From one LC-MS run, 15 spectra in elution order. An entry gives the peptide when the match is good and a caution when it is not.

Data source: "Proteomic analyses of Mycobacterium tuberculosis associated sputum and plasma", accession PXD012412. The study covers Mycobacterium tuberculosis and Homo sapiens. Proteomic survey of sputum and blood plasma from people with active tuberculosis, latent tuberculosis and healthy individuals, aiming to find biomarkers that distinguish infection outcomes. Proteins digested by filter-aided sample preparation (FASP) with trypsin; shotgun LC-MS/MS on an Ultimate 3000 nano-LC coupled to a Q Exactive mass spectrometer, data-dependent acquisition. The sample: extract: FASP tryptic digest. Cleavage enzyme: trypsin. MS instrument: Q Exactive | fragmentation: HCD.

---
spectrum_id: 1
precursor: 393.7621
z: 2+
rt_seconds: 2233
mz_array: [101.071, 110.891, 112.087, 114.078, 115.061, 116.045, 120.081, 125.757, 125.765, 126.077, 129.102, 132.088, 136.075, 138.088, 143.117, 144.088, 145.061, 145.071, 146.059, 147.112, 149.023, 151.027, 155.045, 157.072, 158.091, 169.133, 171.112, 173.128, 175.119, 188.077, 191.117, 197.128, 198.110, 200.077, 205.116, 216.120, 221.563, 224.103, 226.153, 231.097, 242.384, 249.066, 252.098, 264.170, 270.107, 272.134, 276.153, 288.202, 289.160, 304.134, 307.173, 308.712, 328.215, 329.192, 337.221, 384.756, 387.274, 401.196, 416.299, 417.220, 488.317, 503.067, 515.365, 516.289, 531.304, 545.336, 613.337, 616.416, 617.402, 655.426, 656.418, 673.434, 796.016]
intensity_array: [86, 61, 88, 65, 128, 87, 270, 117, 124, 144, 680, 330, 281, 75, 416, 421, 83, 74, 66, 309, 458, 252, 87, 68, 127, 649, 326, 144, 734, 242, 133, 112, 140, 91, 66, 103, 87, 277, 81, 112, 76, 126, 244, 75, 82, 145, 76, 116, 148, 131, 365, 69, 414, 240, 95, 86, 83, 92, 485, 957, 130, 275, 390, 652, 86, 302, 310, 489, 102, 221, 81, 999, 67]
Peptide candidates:
- LGTVIRK - 0.75
Peak annotations: 112.087 -> Imm-R-NH3, 129.102 -> y1-H2O, 143.117 -> a2, 147.112 -> y1, 171.112 -> b2, 308.712 -> y5^2, 328.215 -> y6-H2O^2, 337.221 -> y6^2, 384.756 -> precursor-H2O^2, 416.299 -> y3, 515.365 -> y4, 616.416 -> y5, 655.426 -> y6-H2O, 673.434 -> y6

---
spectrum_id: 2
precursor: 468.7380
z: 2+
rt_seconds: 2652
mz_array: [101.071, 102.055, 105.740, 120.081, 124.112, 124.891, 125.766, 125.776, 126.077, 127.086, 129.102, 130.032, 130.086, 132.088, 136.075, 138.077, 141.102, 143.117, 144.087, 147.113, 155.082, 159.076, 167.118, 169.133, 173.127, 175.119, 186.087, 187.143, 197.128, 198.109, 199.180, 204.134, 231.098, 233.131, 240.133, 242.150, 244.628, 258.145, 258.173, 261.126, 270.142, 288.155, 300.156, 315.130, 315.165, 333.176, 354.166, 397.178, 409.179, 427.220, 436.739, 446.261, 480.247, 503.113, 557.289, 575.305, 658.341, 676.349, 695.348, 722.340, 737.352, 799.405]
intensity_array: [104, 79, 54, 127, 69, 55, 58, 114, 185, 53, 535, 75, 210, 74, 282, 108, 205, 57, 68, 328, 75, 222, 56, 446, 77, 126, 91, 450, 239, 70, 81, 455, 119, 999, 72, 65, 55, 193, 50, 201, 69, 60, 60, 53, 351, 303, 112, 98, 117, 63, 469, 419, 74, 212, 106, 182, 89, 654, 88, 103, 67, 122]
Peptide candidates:
- M[Oxidation]LTELE[Carbamidomethyl]K - 0.75
Peak annotations: 102.055 -> Imm-E, 129.102 -> y1-H2O, 130.086 -> y1-NH3, 147.113 -> y1, 197.128 -> b2-CH4SO, 233.131 -> a2, 261.126 -> b2, 288.155 -> y4^2, 315.165 -> y2-H2O, 333.176 -> y2, 427.220 -> b4-CH4SO, 436.739 -> precursor-CH4SO^2, 446.261 -> y3, 557.289 -> y4-H2O, 575.305 -> y4, 658.341 -> y5-H2O, 676.349 -> y5

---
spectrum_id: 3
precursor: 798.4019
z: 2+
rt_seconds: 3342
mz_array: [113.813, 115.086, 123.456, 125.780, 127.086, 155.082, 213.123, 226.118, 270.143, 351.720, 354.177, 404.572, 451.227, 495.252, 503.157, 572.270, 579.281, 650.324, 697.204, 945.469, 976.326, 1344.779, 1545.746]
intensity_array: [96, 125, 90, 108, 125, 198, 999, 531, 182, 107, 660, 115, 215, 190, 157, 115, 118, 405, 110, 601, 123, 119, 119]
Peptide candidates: unidentified

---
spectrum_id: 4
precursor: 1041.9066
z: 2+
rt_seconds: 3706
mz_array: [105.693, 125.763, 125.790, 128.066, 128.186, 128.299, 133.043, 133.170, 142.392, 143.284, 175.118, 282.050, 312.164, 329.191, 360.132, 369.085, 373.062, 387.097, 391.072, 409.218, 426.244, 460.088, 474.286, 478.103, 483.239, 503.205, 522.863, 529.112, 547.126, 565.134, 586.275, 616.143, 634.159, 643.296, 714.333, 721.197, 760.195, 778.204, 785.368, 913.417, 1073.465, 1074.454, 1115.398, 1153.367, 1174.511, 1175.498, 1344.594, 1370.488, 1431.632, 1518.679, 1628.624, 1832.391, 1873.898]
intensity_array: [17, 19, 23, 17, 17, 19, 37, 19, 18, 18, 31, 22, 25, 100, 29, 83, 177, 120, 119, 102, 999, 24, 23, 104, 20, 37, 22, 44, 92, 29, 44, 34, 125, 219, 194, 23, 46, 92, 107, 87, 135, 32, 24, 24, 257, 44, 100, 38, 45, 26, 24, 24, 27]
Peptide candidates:
- C[Pyro-carbamidomethyl]SC[Carbamidomethyl]SSSSGLTC[Carbamidomethyl]QAAGC[Carbamidomethyl]PPGR - 0.75
Peak annotations: 133.043 -> Imm-C(cam), 175.118 -> y1, 312.164 -> y3-NH3, 329.191 -> y3, 360.132 -> int C[Carbamidomethyl]QA, 373.062 -> b3-H2O, 391.072 -> b3, 409.218 -> y4-NH3, 426.244 -> y4, 460.088 -> b4-H2O, 478.103 -> b4, 547.126 -> b5-H2O, 565.134 -> b5, 586.275 -> y5, 634.159 -> b6-H2O, 643.296 -> y6, 714.333 -> y7, 721.197 -> b7-H2O, 778.204 -> b8-H2O, 785.368 -> y8, 913.417 -> y9, 1073.465 -> y10, 1174.511 -> y11, 1344.594 -> y13, 1431.632 -> y14, 1518.679 -> y15

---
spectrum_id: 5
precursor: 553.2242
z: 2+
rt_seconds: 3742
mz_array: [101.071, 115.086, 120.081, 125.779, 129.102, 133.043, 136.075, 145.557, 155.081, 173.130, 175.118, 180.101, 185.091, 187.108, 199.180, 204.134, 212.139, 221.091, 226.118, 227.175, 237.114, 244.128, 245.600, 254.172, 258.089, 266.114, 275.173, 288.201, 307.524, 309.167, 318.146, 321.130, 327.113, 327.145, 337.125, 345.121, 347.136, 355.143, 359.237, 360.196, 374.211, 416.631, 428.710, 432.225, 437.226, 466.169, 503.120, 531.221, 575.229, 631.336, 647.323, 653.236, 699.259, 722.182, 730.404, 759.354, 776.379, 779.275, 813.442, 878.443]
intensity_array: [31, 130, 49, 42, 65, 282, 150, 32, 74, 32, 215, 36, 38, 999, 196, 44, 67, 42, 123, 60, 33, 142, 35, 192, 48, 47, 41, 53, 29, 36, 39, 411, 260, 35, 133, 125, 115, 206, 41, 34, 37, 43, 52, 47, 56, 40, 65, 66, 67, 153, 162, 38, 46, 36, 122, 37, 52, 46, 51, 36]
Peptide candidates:
- YGPPC[Carbamidomethyl]PSC[Carbamidomethyl]PA - 0.99
Peak annotations: 133.043 -> Imm-C(cam), 136.075 -> Imm-Y, 187.108 -> y2, 221.091 -> b2, 318.146 -> b3, 327.113 -> int C[Carbamidomethyl]PS-H2O, 345.121 -> int C[Carbamidomethyl]PS, 347.136 -> y3, 355.143 -> int PPC[Carbamidomethyl], 531.221 -> y5, 575.229 -> b5, 699.259 -> int PPC[Carbamidomethyl]PSC[Carbamidomethyl]

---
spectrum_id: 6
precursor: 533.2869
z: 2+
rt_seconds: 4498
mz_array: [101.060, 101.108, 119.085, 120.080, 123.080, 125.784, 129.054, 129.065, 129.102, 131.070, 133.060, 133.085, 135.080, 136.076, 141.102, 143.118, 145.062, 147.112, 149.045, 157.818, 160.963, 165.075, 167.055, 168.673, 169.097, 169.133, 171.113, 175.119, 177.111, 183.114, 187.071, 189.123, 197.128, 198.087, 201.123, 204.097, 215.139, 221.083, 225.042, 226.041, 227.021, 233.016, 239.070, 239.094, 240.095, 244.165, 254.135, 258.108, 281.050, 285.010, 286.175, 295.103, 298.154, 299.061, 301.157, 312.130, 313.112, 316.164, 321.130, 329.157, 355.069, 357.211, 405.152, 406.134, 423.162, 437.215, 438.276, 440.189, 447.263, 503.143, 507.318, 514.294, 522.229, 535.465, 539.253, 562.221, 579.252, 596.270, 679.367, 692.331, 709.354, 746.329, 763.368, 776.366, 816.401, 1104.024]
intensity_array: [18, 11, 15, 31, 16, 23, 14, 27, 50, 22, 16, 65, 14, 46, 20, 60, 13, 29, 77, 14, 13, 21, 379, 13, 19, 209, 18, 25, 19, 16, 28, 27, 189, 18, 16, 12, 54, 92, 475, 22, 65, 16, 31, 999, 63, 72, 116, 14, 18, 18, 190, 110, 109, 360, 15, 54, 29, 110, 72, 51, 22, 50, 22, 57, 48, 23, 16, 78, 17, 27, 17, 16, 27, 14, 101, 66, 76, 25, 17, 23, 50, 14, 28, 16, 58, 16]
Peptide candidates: no reliable match

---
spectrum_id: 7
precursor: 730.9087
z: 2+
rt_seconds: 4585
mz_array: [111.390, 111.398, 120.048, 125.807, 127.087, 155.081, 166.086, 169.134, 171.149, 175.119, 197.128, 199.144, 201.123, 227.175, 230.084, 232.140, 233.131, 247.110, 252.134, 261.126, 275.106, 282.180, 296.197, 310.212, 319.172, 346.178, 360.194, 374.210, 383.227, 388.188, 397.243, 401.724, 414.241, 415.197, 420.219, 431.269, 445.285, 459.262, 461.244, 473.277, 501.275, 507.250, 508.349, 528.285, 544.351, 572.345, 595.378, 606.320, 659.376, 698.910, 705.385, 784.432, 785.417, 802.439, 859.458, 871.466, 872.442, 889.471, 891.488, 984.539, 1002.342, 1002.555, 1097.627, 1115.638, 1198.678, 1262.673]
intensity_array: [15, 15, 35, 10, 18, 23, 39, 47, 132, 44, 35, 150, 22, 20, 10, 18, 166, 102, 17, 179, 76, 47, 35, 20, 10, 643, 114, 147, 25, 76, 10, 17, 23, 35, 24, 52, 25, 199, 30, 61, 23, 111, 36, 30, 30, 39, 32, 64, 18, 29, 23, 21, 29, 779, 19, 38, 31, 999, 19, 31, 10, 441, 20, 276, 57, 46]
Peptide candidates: unknown

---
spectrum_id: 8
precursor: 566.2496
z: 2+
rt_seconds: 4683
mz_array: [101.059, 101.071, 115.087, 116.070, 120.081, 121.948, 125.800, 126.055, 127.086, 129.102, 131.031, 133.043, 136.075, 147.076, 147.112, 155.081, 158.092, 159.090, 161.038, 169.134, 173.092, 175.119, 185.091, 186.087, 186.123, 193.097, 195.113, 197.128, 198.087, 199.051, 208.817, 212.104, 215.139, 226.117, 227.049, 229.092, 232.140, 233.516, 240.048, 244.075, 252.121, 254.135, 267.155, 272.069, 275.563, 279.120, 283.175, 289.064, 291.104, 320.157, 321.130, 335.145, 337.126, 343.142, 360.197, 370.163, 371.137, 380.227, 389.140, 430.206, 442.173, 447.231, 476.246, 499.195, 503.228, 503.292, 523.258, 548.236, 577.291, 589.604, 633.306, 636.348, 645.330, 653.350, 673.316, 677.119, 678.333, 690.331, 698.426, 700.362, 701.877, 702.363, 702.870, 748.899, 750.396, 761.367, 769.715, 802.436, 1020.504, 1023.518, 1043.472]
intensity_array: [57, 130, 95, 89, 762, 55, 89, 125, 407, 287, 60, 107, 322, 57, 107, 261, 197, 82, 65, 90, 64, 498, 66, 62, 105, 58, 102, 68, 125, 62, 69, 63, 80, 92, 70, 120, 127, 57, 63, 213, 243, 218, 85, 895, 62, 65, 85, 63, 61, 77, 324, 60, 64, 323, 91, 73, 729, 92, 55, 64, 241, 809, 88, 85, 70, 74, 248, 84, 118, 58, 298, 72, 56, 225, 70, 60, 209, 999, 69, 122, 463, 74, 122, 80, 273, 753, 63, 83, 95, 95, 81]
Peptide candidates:
- C[Pyro-carbamidomethyl]QVAGWGSQR - 0.65
Peak annotations: 101.071 -> Imm-Q, 158.092 -> y1-NH3, 159.090 -> Imm-W, 175.119 -> y1, 244.075 -> a2, 272.069 -> b2, 343.142 -> a3, 371.137 -> b3, 430.206 -> y4-NH3, 442.173 -> b4, 447.231 -> y4, 499.195 -> b5, 633.306 -> y5, 690.331 -> y6, 761.367 -> y7

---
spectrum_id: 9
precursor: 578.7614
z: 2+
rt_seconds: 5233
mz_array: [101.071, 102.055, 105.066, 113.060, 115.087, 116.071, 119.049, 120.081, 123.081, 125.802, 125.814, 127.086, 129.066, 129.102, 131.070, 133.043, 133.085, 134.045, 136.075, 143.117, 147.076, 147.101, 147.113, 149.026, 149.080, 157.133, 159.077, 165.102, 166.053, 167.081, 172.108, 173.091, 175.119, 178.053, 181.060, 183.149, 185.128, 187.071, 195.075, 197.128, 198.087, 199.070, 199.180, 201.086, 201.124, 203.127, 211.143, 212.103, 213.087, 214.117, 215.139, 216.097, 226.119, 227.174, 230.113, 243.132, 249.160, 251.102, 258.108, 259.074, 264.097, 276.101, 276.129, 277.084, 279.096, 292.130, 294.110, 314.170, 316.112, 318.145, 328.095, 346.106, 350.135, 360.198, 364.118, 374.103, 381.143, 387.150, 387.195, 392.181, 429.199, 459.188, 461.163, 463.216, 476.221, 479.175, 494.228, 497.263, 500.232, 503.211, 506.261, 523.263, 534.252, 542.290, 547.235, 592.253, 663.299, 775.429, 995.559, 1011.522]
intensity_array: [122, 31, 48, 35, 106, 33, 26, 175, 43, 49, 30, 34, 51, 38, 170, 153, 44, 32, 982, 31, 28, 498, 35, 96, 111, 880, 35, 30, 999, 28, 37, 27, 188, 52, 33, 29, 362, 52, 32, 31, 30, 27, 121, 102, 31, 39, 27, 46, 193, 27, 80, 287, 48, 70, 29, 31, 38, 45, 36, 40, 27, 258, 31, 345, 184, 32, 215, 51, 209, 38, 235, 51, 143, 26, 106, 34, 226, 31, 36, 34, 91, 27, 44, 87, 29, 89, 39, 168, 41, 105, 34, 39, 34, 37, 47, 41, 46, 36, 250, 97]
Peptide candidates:
- ALYDAELSQM[Oxidation] - 0.99
Peak annotations: 101.071 -> Imm-Q, 102.055 -> Imm-E, 136.075 -> Imm-Y, 157.133 -> a2, 159.077 -> int DA-CO, 166.053 -> y1, 173.091 -> int AE-CO, 185.128 -> b2, 187.071 -> int DA, 198.087 -> int SQ-H2O, 201.086 -> int AE, 201.124 -> int LS, 215.139 -> int EL-CO, 216.097 -> int SQ, 230.113 -> y2-CH4SO, 243.132 -> int EL, 251.102 -> int YD-CO, 276.101 -> y2-H2O, 277.084 -> y2-NH3, 279.096 -> int YD, 294.110 -> y2, 314.170 -> int AEL, 316.112 -> int DAE, 350.135 -> int YDA, 364.118 -> y3-NH3, 381.143 -> y3, 392.181 -> int LYD, 429.199 -> int DAEL, 463.216 -> b4, 476.221 -> y4-H2O, 479.175 -> int YDAE, 494.228 -> y4, 506.261 -> a5, 534.252 -> b5, 663.299 -> b6

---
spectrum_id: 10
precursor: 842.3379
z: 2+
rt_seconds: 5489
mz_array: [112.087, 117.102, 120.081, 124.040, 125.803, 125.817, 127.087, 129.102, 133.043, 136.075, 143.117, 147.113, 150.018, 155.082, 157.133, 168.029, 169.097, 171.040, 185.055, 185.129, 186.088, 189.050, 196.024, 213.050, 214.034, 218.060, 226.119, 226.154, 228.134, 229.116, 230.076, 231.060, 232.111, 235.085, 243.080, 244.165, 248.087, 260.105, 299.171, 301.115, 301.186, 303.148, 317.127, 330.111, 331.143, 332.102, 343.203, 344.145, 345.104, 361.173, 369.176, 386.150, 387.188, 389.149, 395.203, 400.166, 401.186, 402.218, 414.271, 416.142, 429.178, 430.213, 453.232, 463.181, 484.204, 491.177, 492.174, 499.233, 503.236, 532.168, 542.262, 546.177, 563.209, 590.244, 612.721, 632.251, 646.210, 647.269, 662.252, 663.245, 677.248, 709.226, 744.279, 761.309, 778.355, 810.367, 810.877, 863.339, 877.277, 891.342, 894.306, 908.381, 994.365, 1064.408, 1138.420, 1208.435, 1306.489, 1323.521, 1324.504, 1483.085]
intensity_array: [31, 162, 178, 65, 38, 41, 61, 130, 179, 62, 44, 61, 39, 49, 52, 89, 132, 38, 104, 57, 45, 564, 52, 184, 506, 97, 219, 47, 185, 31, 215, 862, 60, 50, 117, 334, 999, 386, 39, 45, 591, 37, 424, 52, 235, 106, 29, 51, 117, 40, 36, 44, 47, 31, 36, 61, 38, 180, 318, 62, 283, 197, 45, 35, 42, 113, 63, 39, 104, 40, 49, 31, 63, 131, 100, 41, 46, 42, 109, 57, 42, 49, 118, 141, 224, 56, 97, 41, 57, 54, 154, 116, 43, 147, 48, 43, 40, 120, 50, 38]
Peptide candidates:
- VC[Carbamidomethyl]GLC[Carbamidomethyl]GNFDDNAIND - 0.99
Peak annotations: 120.081 -> Imm-F, 133.043 -> Imm-C(cam), 230.076 -> y2-H2O, 231.060 -> y2-NH3, 232.111 -> a2, 248.087 -> y2, 260.105 -> b2, 299.171 -> int NAI, 301.115 -> int DNA, 317.127 -> b3, 331.143 -> int C[Carbamidomethyl]GL, 332.102 -> int C[Carbamidomethyl]GN, 344.145 -> y3-NH3, 345.104 -> int DDN, 361.173 -> y3, 402.218 -> a4, 416.142 -> int DDNA, 430.213 -> b4, 491.177 -> int C[Carbamidomethyl]GLC[Carbamidomethyl], 492.174 -> int NFDD, 590.244 -> b5, 647.269 -> b6, 744.279 -> b7-NH3, 761.309 -> b7, 891.342 -> b8-NH3, 908.381 -> b8, 1138.420 -> b10, 1306.489 -> b12-NH3, 1323.521 -> b12

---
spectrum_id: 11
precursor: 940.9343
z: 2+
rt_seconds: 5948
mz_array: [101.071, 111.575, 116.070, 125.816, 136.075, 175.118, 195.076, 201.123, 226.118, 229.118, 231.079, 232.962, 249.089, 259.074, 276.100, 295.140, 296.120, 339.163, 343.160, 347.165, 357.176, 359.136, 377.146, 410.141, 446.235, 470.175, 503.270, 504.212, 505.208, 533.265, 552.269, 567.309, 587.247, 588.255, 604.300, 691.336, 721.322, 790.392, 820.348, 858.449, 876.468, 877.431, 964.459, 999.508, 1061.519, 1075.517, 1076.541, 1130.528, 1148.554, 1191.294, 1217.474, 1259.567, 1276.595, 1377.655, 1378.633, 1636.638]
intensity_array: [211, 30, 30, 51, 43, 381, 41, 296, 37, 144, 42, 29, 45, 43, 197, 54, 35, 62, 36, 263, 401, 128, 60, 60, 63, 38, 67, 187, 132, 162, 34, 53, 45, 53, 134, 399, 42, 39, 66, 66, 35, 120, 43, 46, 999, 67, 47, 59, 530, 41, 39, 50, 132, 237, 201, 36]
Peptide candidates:
- DIQM[Oxidation]TQSPSSVSASVGDR - 0.99
Peak annotations: 101.071 -> Imm-Q, 175.118 -> y1, 201.123 -> a2, 229.118 -> b2, 231.079 -> int M[Oxidation]T-H2O, 249.089 -> int M[Oxidation]T, 276.100 -> int QM[Oxidation], 339.163 -> b3-H2O, 347.165 -> y3, 357.176 -> b3, 359.136 -> int QM[Oxidation]T-H2O, 377.146 -> int QM[Oxidation]T, 446.235 -> y4, 504.212 -> b4, 505.208 -> int QM[Oxidation]TQ, 533.265 -> y5, 587.247 -> b5-H2O, 604.300 -> y6, 691.336 -> y7, 790.392 -> y8, 820.348 -> b7, 877.431 -> y9, 964.459 -> y10, 1061.519 -> y11, 1130.528 -> y12-H2O, 1148.554 -> y12, 1259.567 -> b12-H2O, 1276.595 -> y13, 1377.655 -> y14

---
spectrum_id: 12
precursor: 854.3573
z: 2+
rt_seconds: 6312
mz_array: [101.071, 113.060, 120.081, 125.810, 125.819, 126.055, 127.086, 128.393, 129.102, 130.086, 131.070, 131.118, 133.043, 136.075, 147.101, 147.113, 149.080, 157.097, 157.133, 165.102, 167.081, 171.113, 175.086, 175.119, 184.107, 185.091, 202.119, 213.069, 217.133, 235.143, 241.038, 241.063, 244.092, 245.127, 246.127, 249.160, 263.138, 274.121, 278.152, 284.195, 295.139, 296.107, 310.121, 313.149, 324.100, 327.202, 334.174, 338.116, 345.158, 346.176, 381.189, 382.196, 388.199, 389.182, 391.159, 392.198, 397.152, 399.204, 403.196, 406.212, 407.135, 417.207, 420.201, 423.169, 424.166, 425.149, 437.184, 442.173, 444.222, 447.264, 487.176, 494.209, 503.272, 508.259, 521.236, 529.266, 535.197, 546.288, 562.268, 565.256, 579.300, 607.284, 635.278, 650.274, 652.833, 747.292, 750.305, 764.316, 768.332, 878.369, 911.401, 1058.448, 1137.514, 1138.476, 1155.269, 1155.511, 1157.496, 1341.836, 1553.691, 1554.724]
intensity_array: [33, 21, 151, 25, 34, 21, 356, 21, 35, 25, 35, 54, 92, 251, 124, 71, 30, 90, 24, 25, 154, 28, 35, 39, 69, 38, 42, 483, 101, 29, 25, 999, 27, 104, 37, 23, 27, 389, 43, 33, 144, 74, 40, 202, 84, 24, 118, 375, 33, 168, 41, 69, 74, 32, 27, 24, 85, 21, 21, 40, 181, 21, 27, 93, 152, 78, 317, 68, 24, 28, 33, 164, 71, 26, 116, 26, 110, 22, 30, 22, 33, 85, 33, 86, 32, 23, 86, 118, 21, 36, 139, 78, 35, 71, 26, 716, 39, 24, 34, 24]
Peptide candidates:
- C[Pyro-carbamidomethyl]PPSQPFFNEDQMK - 0.75
Peak annotations: 101.071 -> Imm-Q, 120.081 -> Imm-F, 129.102 -> y1-H2O, 130.086 -> y1-NH3, 147.113 -> y1, 157.097 -> int PS-CO, 167.081 -> int PS-H2O, 185.091 -> int PS, 213.069 -> a2, 217.133 -> int PF-CO, 241.063 -> b2, 244.092 -> int NE, 245.127 -> int PF, 278.152 -> y2, 295.139 -> int PSQ-H2O, 310.121 -> a3, 313.149 -> int PSQ, 338.116 -> b3, 388.199 -> y3-H2O, 389.182 -> y3-NH3, 391.159 -> int FNE, 392.198 -> int PFF, 397.152 -> a4, 406.212 -> y3, 407.135 -> b4-H2O, 425.149 -> b4, 487.176 -> int NEDQ, 521.236 -> y4, 535.197 -> b5-H2O, 635.278 -> int PFFNE, 650.274 -> y5, 747.292 -> y6-NH3, 750.305 -> int PFFNED, 764.316 -> y6, 911.401 -> y7, 1058.448 -> b9, 1137.514 -> y9-H2O, 1138.476 -> y9-NH3, 1155.511 -> y9

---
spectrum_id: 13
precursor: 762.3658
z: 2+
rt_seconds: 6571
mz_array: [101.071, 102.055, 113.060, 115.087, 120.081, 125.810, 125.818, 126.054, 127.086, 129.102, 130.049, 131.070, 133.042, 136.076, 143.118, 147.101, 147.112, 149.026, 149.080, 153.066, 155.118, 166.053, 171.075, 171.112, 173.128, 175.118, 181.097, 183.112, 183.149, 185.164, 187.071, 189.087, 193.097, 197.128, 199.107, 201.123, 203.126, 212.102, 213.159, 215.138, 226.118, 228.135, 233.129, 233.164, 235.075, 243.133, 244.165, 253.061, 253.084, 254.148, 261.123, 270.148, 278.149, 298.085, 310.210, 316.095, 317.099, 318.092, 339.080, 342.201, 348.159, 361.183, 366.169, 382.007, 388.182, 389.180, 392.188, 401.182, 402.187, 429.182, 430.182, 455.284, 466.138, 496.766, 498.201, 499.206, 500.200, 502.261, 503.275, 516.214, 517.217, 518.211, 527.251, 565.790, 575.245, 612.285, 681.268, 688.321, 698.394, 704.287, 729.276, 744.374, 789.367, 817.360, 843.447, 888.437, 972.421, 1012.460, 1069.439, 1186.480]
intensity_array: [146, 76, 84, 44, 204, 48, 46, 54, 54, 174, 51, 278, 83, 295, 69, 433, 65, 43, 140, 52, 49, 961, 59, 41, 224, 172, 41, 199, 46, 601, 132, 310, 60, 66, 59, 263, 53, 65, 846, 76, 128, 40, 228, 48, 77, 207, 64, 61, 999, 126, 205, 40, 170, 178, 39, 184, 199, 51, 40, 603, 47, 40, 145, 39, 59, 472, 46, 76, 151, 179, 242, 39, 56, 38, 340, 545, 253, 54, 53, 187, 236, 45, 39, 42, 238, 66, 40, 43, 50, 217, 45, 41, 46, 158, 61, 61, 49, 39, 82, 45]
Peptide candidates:
- VLELPYQGEELSM[Oxidation] - 0.99
Peak annotations: 101.071 -> Imm-Q, 102.055 -> Imm-E, 136.076 -> Imm-Y, 166.053 -> y1, 185.164 -> a2, 189.087 -> y2-CH4SO, 213.159 -> b2, 235.075 -> y2-H2O, 253.084 -> y2, 342.201 -> b3, 348.159 -> y3-H2O, 366.169 -> y3, 389.180 -> int PYQ, 455.284 -> b4, 502.261 -> int LPYQ, 575.245 -> int PYQGE, 681.268 -> y6, 704.287 -> int PYQGEE, 1069.439 -> y9

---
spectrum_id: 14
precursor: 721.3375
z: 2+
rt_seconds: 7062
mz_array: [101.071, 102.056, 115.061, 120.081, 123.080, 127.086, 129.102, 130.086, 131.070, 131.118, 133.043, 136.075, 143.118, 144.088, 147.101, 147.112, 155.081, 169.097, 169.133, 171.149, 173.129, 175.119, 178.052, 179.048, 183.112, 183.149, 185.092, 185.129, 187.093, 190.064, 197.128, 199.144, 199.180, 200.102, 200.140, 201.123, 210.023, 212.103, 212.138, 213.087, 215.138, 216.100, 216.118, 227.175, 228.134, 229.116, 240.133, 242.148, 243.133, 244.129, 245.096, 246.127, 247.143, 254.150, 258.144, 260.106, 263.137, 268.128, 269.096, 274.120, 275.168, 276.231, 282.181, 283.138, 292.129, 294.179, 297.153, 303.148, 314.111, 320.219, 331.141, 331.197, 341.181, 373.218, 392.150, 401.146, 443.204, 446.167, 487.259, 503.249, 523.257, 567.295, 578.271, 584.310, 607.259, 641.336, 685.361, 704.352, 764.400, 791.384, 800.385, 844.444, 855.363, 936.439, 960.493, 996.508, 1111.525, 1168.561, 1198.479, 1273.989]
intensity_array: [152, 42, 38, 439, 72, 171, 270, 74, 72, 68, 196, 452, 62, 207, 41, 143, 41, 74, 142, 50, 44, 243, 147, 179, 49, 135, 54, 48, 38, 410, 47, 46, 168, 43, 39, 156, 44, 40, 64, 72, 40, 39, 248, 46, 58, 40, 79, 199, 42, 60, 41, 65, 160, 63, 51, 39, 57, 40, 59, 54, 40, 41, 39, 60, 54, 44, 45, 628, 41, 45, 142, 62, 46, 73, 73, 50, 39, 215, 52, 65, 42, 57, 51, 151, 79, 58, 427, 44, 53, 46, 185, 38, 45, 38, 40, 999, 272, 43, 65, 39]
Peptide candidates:
- [Carbamidomethyl]-C[Carbamidomethyl]LDPVDTPNPTR - 0.70
Peak annotations: 133.043 -> Imm-C(cam), 175.119 -> y1, 190.064 -> a1, 303.148 -> a2, 331.141 -> b2, 373.218 -> y3, 446.167 -> b3, 487.259 -> y4, 567.295 -> y5-NH3, 584.310 -> y5, 685.361 -> y6, 800.385 -> y7, 996.508 -> y9, 1111.525 -> y10

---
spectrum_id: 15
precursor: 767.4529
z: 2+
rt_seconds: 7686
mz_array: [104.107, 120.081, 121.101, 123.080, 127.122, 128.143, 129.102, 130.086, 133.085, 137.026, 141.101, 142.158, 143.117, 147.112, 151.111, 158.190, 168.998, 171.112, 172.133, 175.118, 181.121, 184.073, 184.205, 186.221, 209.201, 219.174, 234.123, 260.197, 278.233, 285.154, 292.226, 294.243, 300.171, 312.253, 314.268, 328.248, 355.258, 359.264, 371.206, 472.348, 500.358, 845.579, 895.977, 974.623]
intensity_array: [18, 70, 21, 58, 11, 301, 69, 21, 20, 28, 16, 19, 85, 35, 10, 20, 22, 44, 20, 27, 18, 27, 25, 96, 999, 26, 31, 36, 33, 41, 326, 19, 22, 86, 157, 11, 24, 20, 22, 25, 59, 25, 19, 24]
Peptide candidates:
- AVNFQEFLILVIK - 0.90
Peak annotations: 120.081 -> Imm-F, 129.102 -> y1-H2O, 130.086 -> y1-NH3, 143.117 -> a2, 147.112 -> y1, 171.112 -> b2, 260.197 -> y2, 285.154 -> b3, 359.264 -> y3, 472.348 -> y4, 845.579 -> y7, 974.623 -> y8